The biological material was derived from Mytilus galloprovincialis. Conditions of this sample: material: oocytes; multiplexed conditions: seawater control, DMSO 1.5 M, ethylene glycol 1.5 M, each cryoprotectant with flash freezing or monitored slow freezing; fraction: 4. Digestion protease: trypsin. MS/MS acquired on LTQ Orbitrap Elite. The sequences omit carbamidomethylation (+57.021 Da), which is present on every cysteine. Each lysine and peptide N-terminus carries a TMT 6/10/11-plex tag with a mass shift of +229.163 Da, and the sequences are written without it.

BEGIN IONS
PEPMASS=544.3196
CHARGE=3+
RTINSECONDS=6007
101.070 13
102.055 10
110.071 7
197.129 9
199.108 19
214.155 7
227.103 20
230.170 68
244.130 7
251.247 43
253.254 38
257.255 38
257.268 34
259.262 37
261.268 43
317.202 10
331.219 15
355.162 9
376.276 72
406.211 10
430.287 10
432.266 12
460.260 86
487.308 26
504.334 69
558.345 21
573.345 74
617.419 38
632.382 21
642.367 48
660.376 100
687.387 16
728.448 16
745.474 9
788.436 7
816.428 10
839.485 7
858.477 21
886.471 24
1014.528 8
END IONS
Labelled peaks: 376.276 y(1), 504.334 y(2), 617.419 y(3), 745.474 y(4), 331.219 b(1), 460.260 b(2), 573.345 b(3), 660.376 b(4), 886.471 b(6), 1014.528 b(7), 487.308 y(2)-17, 728.448 y(4)-17, 642.367 b(4)-18, 432.266 a(2), 632.382 a(4), 858.477 a(6), 199.108 internal-PE-28, 227.103 internal-PE, 355.162 internal-PEQ, 101.070 Q immonium, 102.055 E immonium, 230.170 cleaved tag
Call: TELSPEQLQK (confidence 0.99)
Explained intensity: 69%
Backbone bonds with an ion: 8 of 9
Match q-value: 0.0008
Observed mass: 1629.937 Da